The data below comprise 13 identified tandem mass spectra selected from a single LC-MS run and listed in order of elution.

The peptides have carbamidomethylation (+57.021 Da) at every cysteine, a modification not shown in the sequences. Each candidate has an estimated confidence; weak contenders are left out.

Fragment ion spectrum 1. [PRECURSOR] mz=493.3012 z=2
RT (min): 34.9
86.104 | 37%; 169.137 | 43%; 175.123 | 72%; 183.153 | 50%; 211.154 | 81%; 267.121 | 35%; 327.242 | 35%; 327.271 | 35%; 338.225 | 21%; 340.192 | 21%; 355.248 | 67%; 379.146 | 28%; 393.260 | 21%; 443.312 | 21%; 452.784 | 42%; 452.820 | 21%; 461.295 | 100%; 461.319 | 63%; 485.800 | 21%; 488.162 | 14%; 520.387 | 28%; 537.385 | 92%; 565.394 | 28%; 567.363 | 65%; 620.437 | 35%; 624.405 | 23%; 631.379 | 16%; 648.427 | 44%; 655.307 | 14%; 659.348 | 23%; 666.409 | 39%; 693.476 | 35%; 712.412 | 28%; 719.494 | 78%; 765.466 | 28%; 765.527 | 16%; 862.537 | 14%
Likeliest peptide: RVVPIM[Oxidation]VR (confidence 99%)
Assignments: y1 175.12, a3 327.24, b3-NH3 338.23, b3 355.25, prec-CH4SO 2+ 461.32, b5 565.39, y5 631.38, b6-CH4SO 648.43, b6 712.41

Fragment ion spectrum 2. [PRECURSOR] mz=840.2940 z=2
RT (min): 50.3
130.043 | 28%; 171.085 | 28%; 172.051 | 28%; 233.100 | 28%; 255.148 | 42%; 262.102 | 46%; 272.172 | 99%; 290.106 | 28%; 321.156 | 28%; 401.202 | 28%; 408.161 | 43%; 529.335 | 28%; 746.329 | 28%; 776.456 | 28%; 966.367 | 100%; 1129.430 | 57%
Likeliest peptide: CTECYGYDDDEPR (confidence 90%)
Assignments: y2-NH3 255.15, y2 272.17, y3 401.20, y8 966.37, y9 1129.43

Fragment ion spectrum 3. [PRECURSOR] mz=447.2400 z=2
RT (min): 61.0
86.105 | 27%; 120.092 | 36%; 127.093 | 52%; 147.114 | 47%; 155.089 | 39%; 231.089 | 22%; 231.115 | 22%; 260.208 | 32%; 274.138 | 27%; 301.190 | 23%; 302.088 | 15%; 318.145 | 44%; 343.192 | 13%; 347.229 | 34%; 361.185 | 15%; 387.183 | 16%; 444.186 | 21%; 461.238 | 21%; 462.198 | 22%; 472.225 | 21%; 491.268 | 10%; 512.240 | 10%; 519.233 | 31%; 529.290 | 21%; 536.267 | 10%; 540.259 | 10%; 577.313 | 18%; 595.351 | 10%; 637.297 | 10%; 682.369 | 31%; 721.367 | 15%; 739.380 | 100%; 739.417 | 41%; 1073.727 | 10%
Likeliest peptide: GPGSFTSLK (confidence 99%)
Assignments: y1 147.11, y3 347.23, y7-H2O 2+ 361.19, y5-H2O 577.31, y5 595.35, y6 682.37, y7-H2O 721.37, y7 739.38

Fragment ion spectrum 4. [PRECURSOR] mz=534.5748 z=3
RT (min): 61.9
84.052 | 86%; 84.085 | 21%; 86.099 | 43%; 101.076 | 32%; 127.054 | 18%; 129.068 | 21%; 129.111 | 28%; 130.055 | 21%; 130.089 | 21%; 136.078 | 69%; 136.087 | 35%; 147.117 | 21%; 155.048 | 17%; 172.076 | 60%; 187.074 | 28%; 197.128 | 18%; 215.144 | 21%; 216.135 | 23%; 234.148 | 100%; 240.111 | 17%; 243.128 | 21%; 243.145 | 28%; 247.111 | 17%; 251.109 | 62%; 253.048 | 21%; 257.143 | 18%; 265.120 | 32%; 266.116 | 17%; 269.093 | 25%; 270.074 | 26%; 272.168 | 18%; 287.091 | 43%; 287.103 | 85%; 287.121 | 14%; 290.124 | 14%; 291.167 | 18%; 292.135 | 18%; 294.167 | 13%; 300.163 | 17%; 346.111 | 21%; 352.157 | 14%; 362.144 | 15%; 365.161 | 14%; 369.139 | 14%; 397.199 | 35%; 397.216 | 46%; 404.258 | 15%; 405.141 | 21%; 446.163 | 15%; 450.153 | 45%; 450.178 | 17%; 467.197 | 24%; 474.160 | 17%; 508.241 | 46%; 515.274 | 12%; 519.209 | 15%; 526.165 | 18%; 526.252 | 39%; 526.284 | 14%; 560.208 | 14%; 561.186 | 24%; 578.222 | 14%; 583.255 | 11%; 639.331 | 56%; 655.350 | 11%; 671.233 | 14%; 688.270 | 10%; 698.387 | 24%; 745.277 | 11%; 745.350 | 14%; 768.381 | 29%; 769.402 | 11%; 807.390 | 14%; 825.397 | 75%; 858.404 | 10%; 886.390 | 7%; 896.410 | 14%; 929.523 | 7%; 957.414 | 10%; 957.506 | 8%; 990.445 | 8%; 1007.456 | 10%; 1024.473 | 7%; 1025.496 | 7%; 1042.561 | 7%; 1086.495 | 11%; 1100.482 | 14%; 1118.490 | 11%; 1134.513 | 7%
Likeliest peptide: NGDYQQAGEIEYSK (confidence 99%)
Assignments: Imm-L/I 86.10, int AG 129.07, y1-NH3 130.09, Imm-Y 136.08, y1 147.12, b2-NH3 155.05, b2 172.08, int GE 187.07, y2-H2O 216.14, y2 234.15, b3-H2O 269.09, b3-NH3 270.07, b3 287.10, int YQ 292.14, y3 397.22, b4 450.15, y4-H2O 508.24, y4 526.25, b5-H2O 560.21, b5-NH3 561.19, b5 578.22, y5 639.33, b6-H2O 688.27, y6 768.38, y7-H2O 807.39, y7 825.40, y8 896.41, y9-NH3 1007.46, y9 1024.47, y10-H2O 1134.51

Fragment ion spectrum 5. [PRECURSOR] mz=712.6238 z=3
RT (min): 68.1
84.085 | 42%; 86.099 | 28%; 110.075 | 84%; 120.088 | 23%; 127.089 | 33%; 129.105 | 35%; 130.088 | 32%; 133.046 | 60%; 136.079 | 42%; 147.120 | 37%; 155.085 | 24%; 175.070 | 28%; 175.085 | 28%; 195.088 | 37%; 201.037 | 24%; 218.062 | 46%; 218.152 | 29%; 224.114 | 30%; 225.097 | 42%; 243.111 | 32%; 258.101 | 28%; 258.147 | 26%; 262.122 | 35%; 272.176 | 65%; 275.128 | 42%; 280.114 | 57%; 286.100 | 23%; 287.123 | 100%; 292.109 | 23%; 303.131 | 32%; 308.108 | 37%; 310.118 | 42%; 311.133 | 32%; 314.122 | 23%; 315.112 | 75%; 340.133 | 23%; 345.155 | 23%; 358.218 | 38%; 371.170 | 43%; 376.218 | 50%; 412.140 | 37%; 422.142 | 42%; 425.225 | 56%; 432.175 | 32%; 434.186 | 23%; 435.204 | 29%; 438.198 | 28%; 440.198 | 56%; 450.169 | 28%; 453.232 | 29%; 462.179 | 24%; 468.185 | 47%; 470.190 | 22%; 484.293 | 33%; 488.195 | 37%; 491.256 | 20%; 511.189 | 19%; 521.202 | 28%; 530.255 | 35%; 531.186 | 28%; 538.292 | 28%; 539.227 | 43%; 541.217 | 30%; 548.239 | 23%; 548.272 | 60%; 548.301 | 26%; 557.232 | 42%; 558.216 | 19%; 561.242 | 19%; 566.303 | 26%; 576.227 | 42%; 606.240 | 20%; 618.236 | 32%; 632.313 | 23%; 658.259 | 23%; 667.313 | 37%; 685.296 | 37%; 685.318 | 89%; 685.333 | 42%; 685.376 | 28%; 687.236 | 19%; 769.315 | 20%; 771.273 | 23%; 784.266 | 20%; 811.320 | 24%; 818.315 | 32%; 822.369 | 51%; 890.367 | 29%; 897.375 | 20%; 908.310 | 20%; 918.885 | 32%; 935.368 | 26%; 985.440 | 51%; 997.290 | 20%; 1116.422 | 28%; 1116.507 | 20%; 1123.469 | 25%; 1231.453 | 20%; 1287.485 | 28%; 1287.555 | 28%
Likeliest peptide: DSPGCFNAGNMYHHGDGATK (confidence 99%)
Assignments: y1-H2O 129.11, y1-NH3 130.09, Imm-C(cam) 133.05, a2 175.07, y4-H2O 358.22, y4 376.22, y5 491.26, y6-H2O 530.26, y6 548.27, y7-H2O 667.31, y7 685.33, y8 822.37, y16 2+ 890.37, y17 2+ 918.89, y9 985.44, y10 1116.51, y12 1287.56

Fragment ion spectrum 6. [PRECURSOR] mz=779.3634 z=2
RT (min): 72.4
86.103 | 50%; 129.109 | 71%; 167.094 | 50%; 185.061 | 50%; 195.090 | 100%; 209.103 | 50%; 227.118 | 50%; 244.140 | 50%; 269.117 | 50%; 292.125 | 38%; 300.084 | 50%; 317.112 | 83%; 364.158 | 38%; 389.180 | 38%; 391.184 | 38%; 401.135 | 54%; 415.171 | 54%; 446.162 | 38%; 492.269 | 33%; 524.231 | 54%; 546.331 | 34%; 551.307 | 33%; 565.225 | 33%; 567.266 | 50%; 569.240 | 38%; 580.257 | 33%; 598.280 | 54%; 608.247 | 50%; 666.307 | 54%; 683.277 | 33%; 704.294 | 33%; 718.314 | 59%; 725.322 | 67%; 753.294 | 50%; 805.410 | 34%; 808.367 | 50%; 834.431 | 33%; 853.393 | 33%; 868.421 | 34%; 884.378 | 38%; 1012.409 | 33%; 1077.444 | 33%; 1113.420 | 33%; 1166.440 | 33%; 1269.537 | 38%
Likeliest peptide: SNDELGHMQTAINK (confidence 90%)
Assignments: b2-NH3 185.06, b3-NH3 300.08, b3 317.11, b4 446.16, y5 546.33, a7 725.32, b7 753.29, y7 805.41, b8 884.38, b9 1012.41, b10 1113.42

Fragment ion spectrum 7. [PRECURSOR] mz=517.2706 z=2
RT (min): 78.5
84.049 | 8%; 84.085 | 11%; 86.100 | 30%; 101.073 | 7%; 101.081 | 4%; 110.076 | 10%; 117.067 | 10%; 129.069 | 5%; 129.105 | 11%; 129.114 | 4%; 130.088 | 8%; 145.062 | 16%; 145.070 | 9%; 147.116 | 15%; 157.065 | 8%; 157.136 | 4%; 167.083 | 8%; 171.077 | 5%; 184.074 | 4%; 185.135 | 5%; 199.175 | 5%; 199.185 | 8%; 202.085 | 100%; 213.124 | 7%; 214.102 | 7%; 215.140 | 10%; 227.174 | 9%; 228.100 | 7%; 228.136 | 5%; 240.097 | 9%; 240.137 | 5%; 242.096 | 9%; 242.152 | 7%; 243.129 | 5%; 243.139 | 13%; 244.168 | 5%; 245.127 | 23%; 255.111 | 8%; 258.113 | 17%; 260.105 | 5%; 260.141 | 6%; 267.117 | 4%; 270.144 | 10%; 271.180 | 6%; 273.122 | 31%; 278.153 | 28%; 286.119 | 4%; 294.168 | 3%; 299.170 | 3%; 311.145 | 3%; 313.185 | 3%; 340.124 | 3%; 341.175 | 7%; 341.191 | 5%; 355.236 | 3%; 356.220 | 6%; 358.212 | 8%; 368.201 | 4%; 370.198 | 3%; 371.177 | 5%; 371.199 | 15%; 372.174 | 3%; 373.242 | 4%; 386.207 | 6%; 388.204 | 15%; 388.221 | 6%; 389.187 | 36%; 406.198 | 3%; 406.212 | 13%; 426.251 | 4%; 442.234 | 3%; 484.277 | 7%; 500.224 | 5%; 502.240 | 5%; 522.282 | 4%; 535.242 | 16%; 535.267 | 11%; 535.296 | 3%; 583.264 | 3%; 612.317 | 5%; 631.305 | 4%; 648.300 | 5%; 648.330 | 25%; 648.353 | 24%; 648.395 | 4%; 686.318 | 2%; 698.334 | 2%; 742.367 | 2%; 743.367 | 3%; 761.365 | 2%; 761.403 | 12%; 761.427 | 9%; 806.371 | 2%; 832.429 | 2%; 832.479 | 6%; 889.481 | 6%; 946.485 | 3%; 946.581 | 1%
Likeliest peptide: SGGAILEQMK (confidence 99%)
Assignments: Imm-L/I 86.10, Imm-Q 101.07, a2 117.07, y1-H2O 129.11, y1-NH3 130.09, b2 145.06, y1 147.12, b3-H2O 184.07, b3 202.09, int GAI 242.15, a4 245.13, b4-H2O 255.11, y2-H2O 260.14, b4 273.12, y2 278.15, int GGAI 299.17, int GAIL 355.24, int ILE 356.22, a5 358.21, b5-H2O 368.20, int LEQ 371.20, b5 386.21, y3-H2O 388.20, y3-NH3 389.19, y3 406.21, int ILEQ 484.28, int LEQM 502.24, y4 535.27, y5-NH3 631.31, y5 648.33, y6 761.43, y7 832.48, y8 889.48, y9 946.49

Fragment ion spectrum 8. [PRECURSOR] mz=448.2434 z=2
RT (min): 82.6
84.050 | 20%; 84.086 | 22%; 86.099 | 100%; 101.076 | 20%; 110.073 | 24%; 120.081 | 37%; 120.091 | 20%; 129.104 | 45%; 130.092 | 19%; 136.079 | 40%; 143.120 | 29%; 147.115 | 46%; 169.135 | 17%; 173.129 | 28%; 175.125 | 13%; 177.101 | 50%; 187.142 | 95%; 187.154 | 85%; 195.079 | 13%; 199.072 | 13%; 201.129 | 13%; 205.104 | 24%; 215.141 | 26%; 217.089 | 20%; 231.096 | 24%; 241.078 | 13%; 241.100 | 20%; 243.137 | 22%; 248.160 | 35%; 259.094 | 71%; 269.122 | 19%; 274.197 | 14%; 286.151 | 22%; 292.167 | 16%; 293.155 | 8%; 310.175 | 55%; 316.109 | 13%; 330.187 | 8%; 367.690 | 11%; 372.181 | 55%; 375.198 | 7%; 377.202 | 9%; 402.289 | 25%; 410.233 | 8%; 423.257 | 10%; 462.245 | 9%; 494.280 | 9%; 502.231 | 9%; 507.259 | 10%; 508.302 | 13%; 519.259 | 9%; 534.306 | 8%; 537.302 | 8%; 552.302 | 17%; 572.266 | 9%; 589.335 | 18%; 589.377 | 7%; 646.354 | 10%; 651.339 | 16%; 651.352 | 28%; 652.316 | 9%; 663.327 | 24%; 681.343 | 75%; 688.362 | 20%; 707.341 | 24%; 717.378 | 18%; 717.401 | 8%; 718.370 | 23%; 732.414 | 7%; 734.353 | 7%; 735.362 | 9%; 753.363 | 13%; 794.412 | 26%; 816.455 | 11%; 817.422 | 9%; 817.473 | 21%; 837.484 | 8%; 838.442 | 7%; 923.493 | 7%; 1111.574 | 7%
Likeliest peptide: TLEELYK (confidence 99%)
Assignments: Imm-L/I 86.10, y1-H2O 129.10, y1 147.12, a2 187.14, b2 215.14, y2-H2O 292.17, y2-NH3 293.16, y2 310.18, int LEE 372.18, y3 423.26, y4-H2O 534.31, y4 552.30, y5-H2O 663.33, y5 681.34, y6 794.41

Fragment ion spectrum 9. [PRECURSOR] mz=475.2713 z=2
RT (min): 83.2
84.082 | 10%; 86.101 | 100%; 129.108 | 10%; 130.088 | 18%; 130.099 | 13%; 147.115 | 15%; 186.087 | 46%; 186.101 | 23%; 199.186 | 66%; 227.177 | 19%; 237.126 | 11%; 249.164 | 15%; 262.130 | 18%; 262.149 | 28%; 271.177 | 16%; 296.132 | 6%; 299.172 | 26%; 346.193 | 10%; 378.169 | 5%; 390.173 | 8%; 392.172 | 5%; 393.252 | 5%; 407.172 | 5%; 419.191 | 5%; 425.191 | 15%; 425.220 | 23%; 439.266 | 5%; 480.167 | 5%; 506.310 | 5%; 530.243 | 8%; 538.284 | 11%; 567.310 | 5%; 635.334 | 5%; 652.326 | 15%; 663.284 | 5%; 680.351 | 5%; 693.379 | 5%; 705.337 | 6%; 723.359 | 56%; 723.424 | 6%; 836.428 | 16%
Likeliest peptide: LIANIYDK (confidence 99%)
Assignments: Imm-K-NH3 84.08, y1-NH3 130.09, y1 147.12, a2 199.19, b2 227.18, y2 262.15, int IAN 299.17, int IYD 392.17, y3 425.19, y4 538.28, y5 652.33, y6-H2O 705.34, y6 723.36, y7 836.43

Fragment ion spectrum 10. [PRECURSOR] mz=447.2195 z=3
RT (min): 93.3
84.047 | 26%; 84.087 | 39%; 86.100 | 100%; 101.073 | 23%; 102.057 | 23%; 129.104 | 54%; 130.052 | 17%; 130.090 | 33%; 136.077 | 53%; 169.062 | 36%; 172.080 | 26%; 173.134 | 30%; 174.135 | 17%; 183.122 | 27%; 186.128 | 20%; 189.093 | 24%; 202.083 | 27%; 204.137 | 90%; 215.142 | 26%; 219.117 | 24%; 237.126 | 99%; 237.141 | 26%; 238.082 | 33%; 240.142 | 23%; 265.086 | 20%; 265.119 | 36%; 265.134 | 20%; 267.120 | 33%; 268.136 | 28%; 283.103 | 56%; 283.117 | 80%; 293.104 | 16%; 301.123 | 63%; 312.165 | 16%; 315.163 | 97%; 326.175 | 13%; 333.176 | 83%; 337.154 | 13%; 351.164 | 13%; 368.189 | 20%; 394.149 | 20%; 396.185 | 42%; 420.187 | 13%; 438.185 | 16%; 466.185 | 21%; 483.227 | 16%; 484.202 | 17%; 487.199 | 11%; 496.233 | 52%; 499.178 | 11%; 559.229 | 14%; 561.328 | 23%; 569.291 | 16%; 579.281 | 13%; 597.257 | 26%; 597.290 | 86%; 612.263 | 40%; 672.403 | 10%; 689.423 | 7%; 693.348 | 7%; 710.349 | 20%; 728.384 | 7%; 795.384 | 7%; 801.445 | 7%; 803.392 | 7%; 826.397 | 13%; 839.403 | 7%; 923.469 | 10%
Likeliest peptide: EGNLSEITYEGK (confidence 99%)
Assignments: a1 102.06, y1-H2O 129.10, y1-NH3 130.09, Imm-Y 136.08, b2-H2O 169.06, y2 204.14, int IT 215.14, int TY-CO 237.13, int TY 265.12, b3-H2O 283.10, b3 301.12, y3-H2O 315.16, y3 333.18, b4-H2O 396.19, b5-H2O 483.23, b5-NH3 484.20, y4 496.23, y5-H2O 579.28, y5 597.29, b6-H2O 612.26, y6-NH3 693.35, y6 710.35, b8-H2O 826.40, y7 839.40

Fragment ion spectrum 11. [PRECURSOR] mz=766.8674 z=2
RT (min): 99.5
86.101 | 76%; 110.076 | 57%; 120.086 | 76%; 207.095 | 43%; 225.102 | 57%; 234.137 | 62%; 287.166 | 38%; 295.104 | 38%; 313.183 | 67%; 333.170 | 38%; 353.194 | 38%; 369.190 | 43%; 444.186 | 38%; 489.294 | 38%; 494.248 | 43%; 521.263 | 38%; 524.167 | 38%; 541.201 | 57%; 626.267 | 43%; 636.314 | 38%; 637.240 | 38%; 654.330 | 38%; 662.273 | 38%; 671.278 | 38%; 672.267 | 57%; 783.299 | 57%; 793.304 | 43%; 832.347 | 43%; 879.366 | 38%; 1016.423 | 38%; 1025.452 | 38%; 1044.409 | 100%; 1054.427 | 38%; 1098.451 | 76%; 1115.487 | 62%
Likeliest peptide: NSSDHLENFAIASK (confidence 90%)
Assignments: y2 234.14, y3-H2O 287.17, y5 489.29, b5-NH3 524.17, b5 541.20, b6-NH3 637.24, b7 783.30, b8-H2O 879.37, a9 1016.42, b9 1044.41, b10-NH3 1098.45, b10 1115.49

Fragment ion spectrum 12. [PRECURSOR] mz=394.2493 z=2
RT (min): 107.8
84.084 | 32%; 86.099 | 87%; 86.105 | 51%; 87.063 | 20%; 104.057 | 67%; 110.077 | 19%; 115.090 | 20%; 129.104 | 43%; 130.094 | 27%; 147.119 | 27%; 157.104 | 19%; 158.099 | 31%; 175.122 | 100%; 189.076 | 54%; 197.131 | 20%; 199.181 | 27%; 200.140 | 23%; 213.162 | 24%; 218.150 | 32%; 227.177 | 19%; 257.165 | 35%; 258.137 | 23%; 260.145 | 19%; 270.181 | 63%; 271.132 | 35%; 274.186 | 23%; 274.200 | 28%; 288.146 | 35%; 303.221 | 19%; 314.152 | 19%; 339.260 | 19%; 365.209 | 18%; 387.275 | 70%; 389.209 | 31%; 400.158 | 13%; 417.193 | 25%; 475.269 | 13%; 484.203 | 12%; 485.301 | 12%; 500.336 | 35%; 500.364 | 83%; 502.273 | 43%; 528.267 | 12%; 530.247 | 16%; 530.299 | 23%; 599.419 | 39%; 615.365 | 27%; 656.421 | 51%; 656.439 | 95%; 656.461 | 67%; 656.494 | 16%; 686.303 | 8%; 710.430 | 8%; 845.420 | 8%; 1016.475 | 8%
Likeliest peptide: MGVLIVR (confidence 99%)
Assignments: Imm-L/I 86.10, a1 104.06, y1-NH3 158.10, y1 175.12, b2 189.08, y2-NH3 257.17, a3 260.15, int GVL 270.18, y2 274.19, b3 288.15, y3 387.28, y4 500.36, y5 599.42, y6 656.44

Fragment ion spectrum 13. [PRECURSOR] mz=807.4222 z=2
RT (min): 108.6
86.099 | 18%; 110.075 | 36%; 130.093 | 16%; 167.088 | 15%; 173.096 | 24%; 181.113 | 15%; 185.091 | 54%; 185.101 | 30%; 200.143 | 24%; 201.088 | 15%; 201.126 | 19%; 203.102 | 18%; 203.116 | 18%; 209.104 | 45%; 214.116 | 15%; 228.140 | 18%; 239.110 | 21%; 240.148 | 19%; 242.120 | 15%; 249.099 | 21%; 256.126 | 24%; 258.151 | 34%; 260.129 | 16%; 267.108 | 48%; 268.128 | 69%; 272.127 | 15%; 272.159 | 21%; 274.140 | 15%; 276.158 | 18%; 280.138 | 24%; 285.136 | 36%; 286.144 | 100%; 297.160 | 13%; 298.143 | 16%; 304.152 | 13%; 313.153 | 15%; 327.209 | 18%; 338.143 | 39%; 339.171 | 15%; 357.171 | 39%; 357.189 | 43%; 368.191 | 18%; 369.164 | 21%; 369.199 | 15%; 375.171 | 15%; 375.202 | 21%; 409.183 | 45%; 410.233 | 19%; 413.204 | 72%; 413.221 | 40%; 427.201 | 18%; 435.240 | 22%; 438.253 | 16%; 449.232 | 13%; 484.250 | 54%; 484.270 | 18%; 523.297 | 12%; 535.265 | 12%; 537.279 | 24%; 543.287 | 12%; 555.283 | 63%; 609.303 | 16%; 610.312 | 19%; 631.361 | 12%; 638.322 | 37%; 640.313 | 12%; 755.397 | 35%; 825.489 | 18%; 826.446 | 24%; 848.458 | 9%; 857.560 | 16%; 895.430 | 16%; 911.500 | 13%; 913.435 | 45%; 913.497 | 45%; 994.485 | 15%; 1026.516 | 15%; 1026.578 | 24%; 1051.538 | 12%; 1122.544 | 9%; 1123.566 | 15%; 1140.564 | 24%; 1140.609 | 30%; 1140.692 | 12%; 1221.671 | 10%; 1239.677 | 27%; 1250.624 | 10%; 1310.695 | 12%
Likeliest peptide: TTTAVNLSASLAAHEK (confidence 99%)
Assignments: Imm-L/I 86.10, b2-H2O 185.09, b2 203.10, int TTA-H2O 256.13, y2-H2O 258.15, int TAV 272.16, int TTA 274.14, y2 276.16, int AAH 280.14, b3-H2O 286.14, b3 304.15, int VNL 327.21, int AHE 338.14, b4-H2O 357.17, b4 375.20, int AAHE 409.18, y3 413.22, y4 484.25, y5-H2O 537.28, y5 555.28, y7 755.40, y8 826.45, y9-H2O 895.43, y9 913.50, y10 1026.58, y11-NH3 1123.57, y11 1140.61, y12-H2O 1221.67, y12 1239.68, y13 1310.70

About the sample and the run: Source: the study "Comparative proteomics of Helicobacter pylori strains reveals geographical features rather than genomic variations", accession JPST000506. Bacterial cell lysates digested with trypsin, with phosphopeptide analysis; LC-MS/MS on Q Exactive and TripleTOF 5600 instruments. Sample conditions: organism: Helicobacter pylori. Digested with trypsin.